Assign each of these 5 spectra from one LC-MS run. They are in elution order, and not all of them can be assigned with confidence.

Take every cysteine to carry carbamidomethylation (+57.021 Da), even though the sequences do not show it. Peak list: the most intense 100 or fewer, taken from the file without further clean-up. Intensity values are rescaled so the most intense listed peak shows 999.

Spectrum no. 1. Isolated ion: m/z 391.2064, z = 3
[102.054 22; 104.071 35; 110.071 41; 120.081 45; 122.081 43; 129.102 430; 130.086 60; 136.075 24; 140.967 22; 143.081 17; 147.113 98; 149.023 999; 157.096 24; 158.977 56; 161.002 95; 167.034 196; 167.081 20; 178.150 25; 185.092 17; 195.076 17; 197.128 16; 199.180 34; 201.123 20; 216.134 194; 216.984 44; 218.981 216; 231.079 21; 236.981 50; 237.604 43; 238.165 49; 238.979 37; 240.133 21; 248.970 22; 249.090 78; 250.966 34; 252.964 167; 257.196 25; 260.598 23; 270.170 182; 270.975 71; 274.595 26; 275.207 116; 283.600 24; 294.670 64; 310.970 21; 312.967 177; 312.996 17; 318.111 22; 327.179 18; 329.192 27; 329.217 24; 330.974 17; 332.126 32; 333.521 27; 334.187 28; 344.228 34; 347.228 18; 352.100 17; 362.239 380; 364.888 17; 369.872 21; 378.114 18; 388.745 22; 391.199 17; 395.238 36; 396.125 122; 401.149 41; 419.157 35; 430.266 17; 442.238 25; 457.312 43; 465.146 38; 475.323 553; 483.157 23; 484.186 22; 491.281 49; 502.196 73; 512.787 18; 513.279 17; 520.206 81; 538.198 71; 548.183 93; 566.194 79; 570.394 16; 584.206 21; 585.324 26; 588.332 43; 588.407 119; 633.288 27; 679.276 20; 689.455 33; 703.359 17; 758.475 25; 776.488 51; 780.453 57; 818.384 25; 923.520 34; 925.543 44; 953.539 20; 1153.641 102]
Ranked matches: not identified

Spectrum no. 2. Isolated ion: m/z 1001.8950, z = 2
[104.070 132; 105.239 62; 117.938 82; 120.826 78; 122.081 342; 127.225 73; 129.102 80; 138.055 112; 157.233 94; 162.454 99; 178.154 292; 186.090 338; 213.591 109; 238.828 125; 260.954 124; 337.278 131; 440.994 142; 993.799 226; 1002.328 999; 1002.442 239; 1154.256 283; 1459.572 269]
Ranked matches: unidentified

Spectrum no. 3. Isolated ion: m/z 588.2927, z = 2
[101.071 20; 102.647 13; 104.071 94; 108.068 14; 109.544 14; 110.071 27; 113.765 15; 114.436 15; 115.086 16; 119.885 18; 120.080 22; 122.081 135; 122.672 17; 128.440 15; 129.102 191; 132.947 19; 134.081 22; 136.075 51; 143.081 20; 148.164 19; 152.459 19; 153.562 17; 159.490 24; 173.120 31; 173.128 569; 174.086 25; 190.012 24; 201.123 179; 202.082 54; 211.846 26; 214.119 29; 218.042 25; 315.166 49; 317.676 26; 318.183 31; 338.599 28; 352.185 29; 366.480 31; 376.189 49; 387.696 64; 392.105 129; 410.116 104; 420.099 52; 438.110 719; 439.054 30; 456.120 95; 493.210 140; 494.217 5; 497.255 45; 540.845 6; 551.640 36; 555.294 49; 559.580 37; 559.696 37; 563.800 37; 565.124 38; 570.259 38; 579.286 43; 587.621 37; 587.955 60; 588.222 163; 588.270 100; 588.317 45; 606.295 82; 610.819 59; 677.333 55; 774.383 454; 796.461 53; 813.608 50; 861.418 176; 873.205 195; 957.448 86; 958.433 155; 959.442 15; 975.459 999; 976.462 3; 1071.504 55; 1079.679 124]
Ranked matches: none found

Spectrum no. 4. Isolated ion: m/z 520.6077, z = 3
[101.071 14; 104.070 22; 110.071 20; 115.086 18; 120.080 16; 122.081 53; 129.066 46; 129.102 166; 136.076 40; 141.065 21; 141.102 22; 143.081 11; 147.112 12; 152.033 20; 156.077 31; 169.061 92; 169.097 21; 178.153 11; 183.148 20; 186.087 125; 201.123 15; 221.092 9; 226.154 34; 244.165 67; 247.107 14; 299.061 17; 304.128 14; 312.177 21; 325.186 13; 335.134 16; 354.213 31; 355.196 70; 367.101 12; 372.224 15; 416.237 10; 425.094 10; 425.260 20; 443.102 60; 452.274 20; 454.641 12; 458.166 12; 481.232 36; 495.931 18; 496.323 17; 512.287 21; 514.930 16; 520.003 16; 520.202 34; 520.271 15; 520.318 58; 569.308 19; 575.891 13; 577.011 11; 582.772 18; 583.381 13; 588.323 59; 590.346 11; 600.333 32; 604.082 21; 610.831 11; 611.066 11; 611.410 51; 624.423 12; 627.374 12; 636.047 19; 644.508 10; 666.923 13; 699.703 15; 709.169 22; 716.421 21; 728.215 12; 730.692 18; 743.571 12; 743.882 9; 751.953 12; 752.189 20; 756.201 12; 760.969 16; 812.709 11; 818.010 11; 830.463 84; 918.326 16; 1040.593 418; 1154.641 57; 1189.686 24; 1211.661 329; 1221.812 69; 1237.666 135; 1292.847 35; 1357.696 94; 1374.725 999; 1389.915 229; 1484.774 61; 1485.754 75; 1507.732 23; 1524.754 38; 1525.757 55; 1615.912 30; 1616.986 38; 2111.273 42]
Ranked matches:
  GQYGNPLNKYIRH [0.99]
Explained peaks: immonium Q (101.071) | immonium H (110.071) | immonium Y (136.076) | y(1)+ (156.077) | b(2)-NH3+ (169.061) | b(2)+ (186.087) | internal-YG (221.092) | y(2)+ (312.177) | internal-NPL (325.186) | internal-YGN (335.134) | y(3)+ (425.260) | y(8)-NH3++ (512.287) | prec-NH3+++ (514.930) | y(9)-NH3++ (569.308) | y(4)+ (588.323) | y(5)+ (716.421) | y(6)+ (830.463) | y(8)+ (1040.593) | y(9)+ (1154.641) | y(10)+ (1211.661) | y(11)-NH3+ (1357.696) | y(11)+ (1374.725) | y(12)-NH3+ (1485.754)

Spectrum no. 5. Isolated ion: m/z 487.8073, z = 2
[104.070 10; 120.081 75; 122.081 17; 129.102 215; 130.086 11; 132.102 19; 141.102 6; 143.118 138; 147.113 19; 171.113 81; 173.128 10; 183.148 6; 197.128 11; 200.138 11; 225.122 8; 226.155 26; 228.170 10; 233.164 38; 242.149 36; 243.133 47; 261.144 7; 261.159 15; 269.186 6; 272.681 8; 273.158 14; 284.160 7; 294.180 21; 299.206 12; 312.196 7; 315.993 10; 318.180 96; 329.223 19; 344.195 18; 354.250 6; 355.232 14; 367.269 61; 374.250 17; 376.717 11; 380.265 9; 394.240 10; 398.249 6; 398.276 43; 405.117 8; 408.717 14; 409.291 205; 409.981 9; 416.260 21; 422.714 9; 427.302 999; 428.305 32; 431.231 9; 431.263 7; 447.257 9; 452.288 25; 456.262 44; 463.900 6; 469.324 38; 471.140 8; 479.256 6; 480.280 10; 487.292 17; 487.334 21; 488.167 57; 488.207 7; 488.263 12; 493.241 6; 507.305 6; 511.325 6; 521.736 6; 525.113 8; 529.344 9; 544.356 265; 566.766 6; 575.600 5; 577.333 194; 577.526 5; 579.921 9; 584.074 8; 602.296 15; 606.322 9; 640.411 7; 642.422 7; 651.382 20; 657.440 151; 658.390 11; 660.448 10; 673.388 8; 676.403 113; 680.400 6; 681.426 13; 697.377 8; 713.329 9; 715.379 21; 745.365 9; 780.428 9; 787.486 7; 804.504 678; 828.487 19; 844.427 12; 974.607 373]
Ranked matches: no reliable match

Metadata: The sample analysed here came from Homo sapiens. The peptides were not produced by a protease digestion step. The instrument in this experiment was Orbitrap Fusion Lumos.